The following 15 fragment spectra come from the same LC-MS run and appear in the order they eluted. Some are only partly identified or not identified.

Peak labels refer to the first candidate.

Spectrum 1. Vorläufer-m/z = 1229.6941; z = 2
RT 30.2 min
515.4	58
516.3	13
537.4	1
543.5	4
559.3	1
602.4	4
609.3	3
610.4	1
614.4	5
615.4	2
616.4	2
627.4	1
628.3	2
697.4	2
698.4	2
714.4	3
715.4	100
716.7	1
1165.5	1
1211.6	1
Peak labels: {"y5": 543.5, "y6": 614.4, "y7": 715.4, "b6": 515.4, "b7": 628.3, "b6 iso1": 516.3, "y6 iso1": 615.4}
Candidate: DGTLAGLPLPQVPQPNAATALAALR picked at isotope +3
Match confidence: speculative, 30%
Runners-up: none found

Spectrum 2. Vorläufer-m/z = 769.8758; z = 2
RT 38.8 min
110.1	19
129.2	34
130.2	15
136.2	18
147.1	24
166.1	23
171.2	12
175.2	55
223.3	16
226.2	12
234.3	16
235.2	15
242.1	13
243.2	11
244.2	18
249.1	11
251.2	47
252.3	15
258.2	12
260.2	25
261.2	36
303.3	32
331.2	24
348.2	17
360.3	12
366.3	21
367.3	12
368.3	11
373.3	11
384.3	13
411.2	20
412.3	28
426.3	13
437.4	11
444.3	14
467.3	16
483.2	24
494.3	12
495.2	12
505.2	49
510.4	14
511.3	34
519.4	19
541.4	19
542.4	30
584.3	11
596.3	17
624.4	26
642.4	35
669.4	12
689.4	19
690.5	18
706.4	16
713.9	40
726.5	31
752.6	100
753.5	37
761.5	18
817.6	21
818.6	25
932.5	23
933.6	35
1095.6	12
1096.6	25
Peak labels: {"y1": 175.2, "y2": 303.3, "y4": 519.4, "y6": 689.4, "y7": 817.6, "y8": 932.5, "y9": 1095.6, "b2": 171.2, "b3": 258.2, "b4": 373.3, "b5": 444.3, "b5-H2O": 426.3, "imm Y": 136.2}
Candidate: IGSDAYN(+0.98)QGLSEKR
Match confidence: tentative, 55%
Runners-up: IGSDAYNQ(+0.98)GLSEKR (speculative, 35%)
The doubt is over which residue is modified.

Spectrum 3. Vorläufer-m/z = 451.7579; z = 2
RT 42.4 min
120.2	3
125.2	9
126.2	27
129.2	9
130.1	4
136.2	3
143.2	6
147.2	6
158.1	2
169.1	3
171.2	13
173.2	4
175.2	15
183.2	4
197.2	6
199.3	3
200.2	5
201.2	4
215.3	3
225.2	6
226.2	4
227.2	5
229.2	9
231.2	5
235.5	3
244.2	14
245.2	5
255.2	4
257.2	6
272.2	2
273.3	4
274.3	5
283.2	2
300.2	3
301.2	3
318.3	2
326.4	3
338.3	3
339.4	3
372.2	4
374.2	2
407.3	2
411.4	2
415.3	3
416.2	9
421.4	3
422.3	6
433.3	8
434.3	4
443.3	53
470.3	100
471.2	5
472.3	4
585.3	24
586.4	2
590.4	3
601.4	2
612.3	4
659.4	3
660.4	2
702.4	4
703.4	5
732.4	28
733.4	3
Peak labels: {"y1": 175.2, "y2": 274.3, "y4": 470.3, "y5": 585.3, "y6": 732.4, "b1": 171.2, "b2": 318.3, "b3": 433.3, "b2-H2O": 300.2, "b2-NH3": 301.2, "b3-H2O": 415.3, "b3-NH3": 416.2, "b5-NH3": 612.3, "a1": 143.2, "imm F": 120.2, "y4 iso1": 471.2, "y5 iso1": 586.4, "y6 iso1": 733.4}
Candidate: (+42.01)-KFDPVVR
Match confidence: good, 90%
Runners-up: none found
Elemental formula: C42H67N11O11
Precursor error: -1.0 ppm
Stretches of unproven order: P4-V5

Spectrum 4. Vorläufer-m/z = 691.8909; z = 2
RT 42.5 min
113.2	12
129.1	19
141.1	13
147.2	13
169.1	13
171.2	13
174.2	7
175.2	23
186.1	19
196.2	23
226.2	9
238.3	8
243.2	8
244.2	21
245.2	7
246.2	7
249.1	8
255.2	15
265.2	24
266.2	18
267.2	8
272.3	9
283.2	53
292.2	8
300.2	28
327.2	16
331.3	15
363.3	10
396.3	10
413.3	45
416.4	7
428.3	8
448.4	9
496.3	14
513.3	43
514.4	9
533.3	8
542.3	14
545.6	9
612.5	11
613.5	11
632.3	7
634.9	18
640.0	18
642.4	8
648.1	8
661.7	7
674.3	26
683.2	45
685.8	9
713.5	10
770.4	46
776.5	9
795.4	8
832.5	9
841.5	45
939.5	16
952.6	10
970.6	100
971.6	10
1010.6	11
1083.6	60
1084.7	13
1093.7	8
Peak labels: {"y1": 175.2, "y3": 416.4, "y4": 513.3, "y5": 612.5, "y6": 713.5, "y7": 770.4, "y8": 841.5, "y9": 970.6, "y10": 1083.6, "y11(2+)": 634.9, "b2": 300.2, "b3": 413.3, "b4": 542.3, "y9-H2O": 952.6, "b2-NH3": 283.2, "b3-NH3": 396.3, "a2": 272.3, "a6": 642.4, "a9": 939.5, "p-H2O(2+)": 683.2, "y9 iso1": 971.6, "y10 iso1": 1084.7}
Candidate: NK(+57.02)IEAGTVPLQR
Match confidence: fair, 75%
Runners-up: none found

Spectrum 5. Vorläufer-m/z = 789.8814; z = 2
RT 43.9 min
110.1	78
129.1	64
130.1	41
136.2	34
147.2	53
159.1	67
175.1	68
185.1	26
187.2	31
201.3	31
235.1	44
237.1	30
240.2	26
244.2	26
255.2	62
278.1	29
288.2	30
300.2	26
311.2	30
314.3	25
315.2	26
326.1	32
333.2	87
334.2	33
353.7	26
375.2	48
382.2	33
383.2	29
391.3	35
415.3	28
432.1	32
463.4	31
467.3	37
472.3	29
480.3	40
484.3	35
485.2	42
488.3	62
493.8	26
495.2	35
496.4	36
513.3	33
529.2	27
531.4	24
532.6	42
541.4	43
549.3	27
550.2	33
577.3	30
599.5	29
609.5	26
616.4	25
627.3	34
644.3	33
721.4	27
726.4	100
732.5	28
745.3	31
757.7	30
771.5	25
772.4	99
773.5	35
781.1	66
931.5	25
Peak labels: {"y1": 147.2, "y2": 333.2, "y3": 480.3, "y7": 931.5, "y11(2+)": 627.3, "b2": 255.2, "b3": 326.1, "b6": 577.3, "y1-H2O": 129.1, "y2-H2O": 315.2, "b2-H2O": 237.1, "a6": 549.3, "p-H2O(2+)": 781.1, "imm H": 110.1, "imm W": 159.1}
Candidate: (+26.02)-NNAGGHANHSLFWK
Match confidence: good, 85%
Runners-up: none found
Precursor error: -0.3 ppm
Stretches of unproven order: N1-N2, G4-H6, N8-L11

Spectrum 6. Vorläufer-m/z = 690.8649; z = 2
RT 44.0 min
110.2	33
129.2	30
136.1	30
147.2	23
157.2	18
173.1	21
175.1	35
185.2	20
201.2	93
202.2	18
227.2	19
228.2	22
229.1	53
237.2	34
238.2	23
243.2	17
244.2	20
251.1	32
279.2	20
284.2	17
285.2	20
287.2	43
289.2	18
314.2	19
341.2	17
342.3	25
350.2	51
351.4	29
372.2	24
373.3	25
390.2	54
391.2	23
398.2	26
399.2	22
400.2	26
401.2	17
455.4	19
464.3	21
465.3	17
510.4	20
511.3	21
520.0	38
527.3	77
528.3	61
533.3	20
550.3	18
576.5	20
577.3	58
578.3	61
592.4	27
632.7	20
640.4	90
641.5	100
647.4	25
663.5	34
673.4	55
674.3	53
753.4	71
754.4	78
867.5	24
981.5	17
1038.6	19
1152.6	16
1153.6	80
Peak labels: nothing assigned
Candidate: no confident match

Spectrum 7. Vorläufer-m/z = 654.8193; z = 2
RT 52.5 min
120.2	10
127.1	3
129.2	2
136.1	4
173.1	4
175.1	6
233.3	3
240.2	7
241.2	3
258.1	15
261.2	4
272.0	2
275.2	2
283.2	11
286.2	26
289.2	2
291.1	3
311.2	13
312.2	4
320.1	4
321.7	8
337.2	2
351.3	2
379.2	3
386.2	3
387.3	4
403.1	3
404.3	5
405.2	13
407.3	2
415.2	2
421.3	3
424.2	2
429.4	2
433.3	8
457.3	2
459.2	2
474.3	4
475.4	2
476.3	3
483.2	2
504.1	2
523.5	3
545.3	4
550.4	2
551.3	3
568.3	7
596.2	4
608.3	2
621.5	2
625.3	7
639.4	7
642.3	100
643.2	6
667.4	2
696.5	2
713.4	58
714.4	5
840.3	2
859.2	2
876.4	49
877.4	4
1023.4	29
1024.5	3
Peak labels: {"y1": 175.1, "y2": 289.2, "y3": 403.1, "y4": 474.3, "y5": 545.3, "y6": 642.3, "y6(2+)": 321.7, "y7": 713.4, "y8": 876.4, "y9": 1023.4, "b2": 173.1, "b3": 286.2, "b4": 433.3, "b5": 596.2, "b6": 667.4, "y3-NH3": 386.2, "y4-NH3": 457.3, "y6-NH3": 625.3, "b4-H2O": 415.2, "a3": 258.1, "a4": 405.2, "a5": 568.3, "imm F": 120.2, "imm Y": 136.1, "y4 iso1": 475.4, "y6 iso1": 643.2, "y7 iso1": 714.4, "y8 iso1": 877.4, "y9 iso1": 1024.5}
Candidate: N(+0.98)GIFYAPAANNR
Match confidence: firm, 99%
Runners-up: none found
Elemental formula: C58H85N17O18
Precursor error: -1.4 ppm
Stretches of unproven order: N1-G2

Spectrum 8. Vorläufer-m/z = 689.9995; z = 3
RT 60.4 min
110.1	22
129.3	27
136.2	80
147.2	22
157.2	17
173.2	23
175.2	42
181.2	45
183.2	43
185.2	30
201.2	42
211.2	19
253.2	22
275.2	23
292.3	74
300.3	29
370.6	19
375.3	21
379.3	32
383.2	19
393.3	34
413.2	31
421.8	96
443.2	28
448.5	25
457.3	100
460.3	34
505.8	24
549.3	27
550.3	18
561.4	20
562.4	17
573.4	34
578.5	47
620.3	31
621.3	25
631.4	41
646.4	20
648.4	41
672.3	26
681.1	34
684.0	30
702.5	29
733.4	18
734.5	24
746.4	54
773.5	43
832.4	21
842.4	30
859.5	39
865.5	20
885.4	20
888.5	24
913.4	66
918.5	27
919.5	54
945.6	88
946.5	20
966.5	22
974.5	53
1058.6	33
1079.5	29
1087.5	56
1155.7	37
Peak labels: {"y1": 175.2, "y4": 460.3, "y5": 573.4, "y6": 702.5, "y7": 773.5, "y8": 888.5, "y9": 945.6, "y10": 1058.6, "y11": 1155.7, "y11(2+)": 578.5, "y16(3+)": 549.3, "b5": 561.4, "b7(2+)": 393.3, "b8": 842.4, "b8(2+)": 421.8, "b9": 913.4, "b9(2+)": 457.3, "b10(2+)": 505.8, "b11(3+)": 375.3, "b13(2+)": 648.4, "y1-H2O": 157.2, "y4-NH3": 443.2, "a9": 885.4, "imm H": 110.1, "y9 iso1": 946.5}
Candidate: QGTHDSHGAPLGDAEIALTR with a sodium ion in place of a proton (+21.982 Da); the site is not settled
Match confidence: good, 90%
Runners-up: none found

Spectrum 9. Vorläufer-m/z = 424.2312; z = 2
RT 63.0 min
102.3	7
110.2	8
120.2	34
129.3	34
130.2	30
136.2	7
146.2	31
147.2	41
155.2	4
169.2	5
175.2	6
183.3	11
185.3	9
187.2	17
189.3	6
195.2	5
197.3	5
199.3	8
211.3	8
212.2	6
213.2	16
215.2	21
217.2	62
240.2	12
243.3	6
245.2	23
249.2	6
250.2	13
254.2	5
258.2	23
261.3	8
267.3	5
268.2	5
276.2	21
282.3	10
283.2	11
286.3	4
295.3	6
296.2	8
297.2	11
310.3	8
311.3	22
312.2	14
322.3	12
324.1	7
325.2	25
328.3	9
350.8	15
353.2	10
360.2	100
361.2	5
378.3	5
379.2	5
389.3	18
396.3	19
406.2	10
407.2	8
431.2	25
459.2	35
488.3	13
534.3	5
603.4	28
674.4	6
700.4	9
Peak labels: {"y1": 147.2, "y2": 276.2, "y3": 389.3, "y4": 488.3, "y5": 603.4, "y6": 674.4, "b2": 245.2, "b3": 360.2, "b4": 459.2, "y2-H2O": 258.2, "a1": 146.2, "a2": 217.2, "a4": 431.2, "imm F": 120.2, "b3 iso1": 361.2}
Candidate: (+26.02)-FADVLEK
Match confidence: good, 90%
Runners-up: none found
Precursor error: -1.0 ppm
Stretches of unproven order: none

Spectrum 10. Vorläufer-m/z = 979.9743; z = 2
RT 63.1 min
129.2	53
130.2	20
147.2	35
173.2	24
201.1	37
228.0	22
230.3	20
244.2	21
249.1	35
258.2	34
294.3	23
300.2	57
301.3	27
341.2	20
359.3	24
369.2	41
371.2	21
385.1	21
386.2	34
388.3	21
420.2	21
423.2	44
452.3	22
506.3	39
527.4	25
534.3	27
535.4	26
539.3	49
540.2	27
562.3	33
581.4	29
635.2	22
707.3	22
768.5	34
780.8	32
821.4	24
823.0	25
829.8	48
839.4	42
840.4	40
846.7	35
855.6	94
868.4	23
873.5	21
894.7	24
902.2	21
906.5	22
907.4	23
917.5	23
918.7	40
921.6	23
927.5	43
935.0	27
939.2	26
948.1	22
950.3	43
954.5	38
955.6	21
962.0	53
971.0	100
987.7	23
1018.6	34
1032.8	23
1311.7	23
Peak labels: {"y1": 147.2, "y4": 420.2, "y5": 534.3, "b6": 768.5, "b7": 839.4, "b8": 954.5, "b11": 1311.7, "b16(2+)": 906.5, "y1-H2O": 129.2, "y8-NH3": 873.5, "b7-H2O": 821.4, "b8 iso1": 955.6}
Candidate: YKFDTIADNENLNVSSK picked at isotope +1
Match confidence: tentative, 55%
Runners-up: YKFDTIADN(+0.98)ENLNVSSK (speculative, 10%); YKFDTIADNENLN(+0.98)VSSK (speculative, 10%)

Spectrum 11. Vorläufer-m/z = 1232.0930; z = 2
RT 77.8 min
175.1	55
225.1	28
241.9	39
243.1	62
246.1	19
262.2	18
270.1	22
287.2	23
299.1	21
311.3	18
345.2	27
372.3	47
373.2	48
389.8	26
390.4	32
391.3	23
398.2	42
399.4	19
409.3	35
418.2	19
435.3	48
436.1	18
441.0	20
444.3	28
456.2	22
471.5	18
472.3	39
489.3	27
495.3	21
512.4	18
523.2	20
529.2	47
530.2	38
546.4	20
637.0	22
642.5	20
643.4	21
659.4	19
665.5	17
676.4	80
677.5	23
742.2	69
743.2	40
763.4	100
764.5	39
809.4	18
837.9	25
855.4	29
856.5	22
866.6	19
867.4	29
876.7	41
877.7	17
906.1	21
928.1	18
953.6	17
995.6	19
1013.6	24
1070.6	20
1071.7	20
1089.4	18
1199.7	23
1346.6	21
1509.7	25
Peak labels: {"y1": 175.1, "y3": 435.3, "y7": 809.4, "y8": 866.6, "b2": 243.1, "b4": 489.3, "b5": 546.4, "b6": 659.4, "y3-NH3": 418.2, "b2-H2O": 225.1, "b3-NH3": 373.2, "b4-NH3": 472.3, "b5-NH3": 529.2, "b6-NH3": 642.5, "y3 iso1": 436.1}
Candidate: QNFVGIQFGSATSC(+57.02)VGATTTPYR picked at isotope +1
Match confidence: firm, 99%
Runners-up: none found
Elemental formula: C107H164N30O35S
Stretches of unproven order: Q1-N2, F3-V4, Q7-V15, A17-T20, P21-Y22

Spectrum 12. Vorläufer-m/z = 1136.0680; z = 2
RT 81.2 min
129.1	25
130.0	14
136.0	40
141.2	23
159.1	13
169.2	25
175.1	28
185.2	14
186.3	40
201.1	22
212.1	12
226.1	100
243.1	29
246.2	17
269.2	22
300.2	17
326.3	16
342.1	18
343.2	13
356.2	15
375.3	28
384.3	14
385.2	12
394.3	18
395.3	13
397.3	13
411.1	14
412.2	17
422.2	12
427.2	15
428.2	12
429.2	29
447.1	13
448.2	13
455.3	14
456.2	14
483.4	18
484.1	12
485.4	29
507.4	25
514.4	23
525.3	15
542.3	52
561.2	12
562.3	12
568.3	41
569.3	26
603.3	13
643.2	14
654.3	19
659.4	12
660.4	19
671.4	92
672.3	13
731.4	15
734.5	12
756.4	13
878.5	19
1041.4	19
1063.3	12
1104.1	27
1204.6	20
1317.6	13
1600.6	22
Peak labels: {"y1": 175.1, "y2": 246.2, "y3": 375.3, "y5": 603.3, "y6": 660.4, "y7": 731.4, "y8": 878.5, "y9": 1041.4, "y10": 1204.6, "y11": 1317.6, "y11(2+)": 659.4, "b4": 429.2, "b5": 542.3, "b6": 671.4, "b2-H2O": 169.2, "b3-H2O": 226.1, "b4-NH3": 412.2, "b5-NH3": 525.3, "b6-NH3": 654.3, "a2": 159.1, "a5": 514.4, "imm Y": 136.0, "b6 iso1": 672.3}
Candidate: SVGK(+57.02)LEPGELYYFAGIDEAR
Match confidence: tentative, 40%
Runners-up: (+57.02)-SVGKLEPGELYYFAGIDEAR (speculative, 30%)
The doubt is over which residue is modified.

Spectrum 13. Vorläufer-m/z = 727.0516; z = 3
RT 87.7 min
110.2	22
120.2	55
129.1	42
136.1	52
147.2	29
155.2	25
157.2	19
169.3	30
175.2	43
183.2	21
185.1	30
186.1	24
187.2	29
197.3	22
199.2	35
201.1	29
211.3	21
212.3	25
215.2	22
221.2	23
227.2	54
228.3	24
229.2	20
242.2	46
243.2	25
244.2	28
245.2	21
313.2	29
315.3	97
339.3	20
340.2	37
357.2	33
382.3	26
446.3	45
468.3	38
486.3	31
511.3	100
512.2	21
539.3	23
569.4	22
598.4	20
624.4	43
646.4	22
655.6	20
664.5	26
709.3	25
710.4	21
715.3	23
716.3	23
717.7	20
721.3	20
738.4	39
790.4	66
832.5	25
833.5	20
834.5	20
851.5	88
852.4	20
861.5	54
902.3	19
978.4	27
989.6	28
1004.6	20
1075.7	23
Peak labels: {"y1": 147.2, "y3": 315.3, "y4": 446.3, "y6": 646.4, "y8": 790.4, "y9": 861.5, "y10": 989.6, "b2": 155.2, "b4": 382.3, "b5": 511.3, "b6": 624.4, "b7": 738.4, "b8": 851.5, "b10(2+)": 539.3, "y1-H2O": 129.1, "y2-NH3": 201.1, "b5 iso1": 512.2, "b8 iso1": 852.4}
Candidate: (+26.02)-AGLNEINLPELQAGSSIMPAK
Match confidence: fair, 75%
Runners-up: none found

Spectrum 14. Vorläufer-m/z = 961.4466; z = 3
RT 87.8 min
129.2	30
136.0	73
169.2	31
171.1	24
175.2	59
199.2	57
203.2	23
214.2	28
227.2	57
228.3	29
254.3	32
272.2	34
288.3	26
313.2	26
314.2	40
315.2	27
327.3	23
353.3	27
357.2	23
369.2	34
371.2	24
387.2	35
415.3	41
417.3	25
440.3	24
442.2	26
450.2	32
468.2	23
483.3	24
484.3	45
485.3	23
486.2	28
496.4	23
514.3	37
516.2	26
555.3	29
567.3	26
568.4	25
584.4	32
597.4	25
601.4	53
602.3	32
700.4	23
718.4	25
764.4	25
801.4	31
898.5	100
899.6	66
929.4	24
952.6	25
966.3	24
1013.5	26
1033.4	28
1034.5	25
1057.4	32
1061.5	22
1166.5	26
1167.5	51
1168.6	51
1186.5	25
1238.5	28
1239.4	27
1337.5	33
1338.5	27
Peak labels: {"y1": 175.2, "y5": 601.4, "y6": 700.4, "y7": 801.4, "y8": 898.5, "y9": 1013.5, "y18(2+)": 966.3, "b2": 203.2, "b5": 516.2, "a3": 288.3, "a4": 417.3, "imm Y": 136.0, "y8 iso1": 899.6}
Candidate: AMLEAMMTAPVGDDVYGDDPTVNALQR picked at isotope +2
Match confidence: good, 90%
Runners-up: none found
Elemental formula: C121H194N32O43S3
Stretches of unproven order: A1-M2, L3-A5, M6-A9, P10-D18, N23-Q26

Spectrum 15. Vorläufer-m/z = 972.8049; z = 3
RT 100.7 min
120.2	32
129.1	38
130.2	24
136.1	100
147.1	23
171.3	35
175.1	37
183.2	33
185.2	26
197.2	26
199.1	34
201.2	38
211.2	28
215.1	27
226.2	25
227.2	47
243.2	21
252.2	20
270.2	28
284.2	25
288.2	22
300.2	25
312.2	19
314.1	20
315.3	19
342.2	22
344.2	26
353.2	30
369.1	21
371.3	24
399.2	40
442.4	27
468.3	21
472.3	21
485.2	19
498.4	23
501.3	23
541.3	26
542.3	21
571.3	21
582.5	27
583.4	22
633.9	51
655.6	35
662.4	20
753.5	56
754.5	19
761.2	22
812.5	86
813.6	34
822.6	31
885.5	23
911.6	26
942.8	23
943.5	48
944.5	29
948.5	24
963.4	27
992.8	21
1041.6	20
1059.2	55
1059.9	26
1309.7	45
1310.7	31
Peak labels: {"y1": 175.1, "y7": 943.5, "y7(2+)": 472.3, "y10(2+)": 633.9, "b3": 371.3, "b4(2+)": 215.1, "b5": 541.3, "b7": 753.5, "b13(2+)": 761.2, "b3-H2O": 353.2, "a1": 129.1, "imm Y": 136.1, "b7 iso1": 754.5, "y7 iso1": 944.5}
Candidate: RVDGLLVMC(+57.02)SEYPEPLLSM(+15.99)LEEYR picked at isotope +1
Match confidence: tentative, 50%
Runners-up: none found

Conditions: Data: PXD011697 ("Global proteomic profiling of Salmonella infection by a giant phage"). The material is from Salmonella phage SPN3US. Conditions of this sample: material: cells; medium: M9CA medium with glucose. Proteolysis: trypsin. Acquisition instrument: Orbitrap Fusion Lumos. Low-resolution MS/MS; allow 0.5 m/z on fragment masses.